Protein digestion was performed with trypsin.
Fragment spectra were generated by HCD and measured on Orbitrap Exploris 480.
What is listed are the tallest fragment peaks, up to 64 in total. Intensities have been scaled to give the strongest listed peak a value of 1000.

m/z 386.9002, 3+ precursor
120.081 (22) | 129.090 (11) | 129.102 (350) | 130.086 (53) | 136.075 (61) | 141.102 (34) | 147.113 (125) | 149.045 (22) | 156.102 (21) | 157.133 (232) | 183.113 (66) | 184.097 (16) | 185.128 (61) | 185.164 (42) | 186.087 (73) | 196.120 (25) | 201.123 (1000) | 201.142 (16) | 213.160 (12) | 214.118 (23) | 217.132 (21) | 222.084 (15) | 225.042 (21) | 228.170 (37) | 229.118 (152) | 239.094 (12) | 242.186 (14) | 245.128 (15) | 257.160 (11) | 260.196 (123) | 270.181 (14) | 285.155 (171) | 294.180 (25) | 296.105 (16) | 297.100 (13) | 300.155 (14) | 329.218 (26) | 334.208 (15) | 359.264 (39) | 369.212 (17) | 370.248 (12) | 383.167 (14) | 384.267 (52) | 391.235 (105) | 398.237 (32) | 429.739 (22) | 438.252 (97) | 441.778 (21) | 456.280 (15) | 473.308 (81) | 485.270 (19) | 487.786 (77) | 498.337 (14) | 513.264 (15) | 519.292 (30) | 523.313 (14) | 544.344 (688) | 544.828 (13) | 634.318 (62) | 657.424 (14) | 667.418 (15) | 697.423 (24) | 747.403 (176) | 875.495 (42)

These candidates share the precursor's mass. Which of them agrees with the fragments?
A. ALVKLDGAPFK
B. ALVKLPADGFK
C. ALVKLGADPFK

Option A: ALVKLDGAPFK.

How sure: 99%
Annotated peaks:
120.081	F immonium
129.102	y1-H2O+
130.086	y1-NH3+
147.113	y1+
157.133	a2+
185.128	b2+
196.120	y3++
294.180	y2+
391.235	y3+
429.739	y8-NH3++
438.252	y8++
456.280	VKLD internal
487.786	y9++
519.292	y5+
634.318	y6+
697.423	b7+
747.403	y7+
875.495	y8+